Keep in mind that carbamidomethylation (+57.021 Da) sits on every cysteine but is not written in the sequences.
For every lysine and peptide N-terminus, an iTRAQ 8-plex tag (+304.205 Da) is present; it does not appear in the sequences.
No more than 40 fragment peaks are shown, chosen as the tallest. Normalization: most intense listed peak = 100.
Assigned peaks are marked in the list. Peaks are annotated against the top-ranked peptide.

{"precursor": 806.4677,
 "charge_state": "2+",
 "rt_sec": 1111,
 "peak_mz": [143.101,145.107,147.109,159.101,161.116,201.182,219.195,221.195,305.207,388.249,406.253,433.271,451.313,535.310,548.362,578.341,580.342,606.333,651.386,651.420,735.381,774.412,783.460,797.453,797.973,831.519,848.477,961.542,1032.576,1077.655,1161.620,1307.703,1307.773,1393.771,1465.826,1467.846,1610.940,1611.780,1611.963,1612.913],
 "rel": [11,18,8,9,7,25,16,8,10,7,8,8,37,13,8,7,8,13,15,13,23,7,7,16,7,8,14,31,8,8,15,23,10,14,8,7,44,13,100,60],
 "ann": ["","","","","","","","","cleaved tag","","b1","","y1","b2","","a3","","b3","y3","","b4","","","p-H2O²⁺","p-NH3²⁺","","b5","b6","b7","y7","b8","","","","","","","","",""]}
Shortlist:
1. TEAELLAEK - 0.99
Formula: C57[13C]14H122N16[15N]2O23; Calculated mass: 1610.9341 Da; Error: -8.2 ppm; Measured neutral mass: 1610.921 Da; Stretches of unproven order: none

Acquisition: The sample was obtained from Arachis hypogaea. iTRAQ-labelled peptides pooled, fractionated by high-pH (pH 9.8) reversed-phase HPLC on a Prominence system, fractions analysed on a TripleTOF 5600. Peptides were generated by digestion with trypsin. MS instrument: TripleTOF 5600.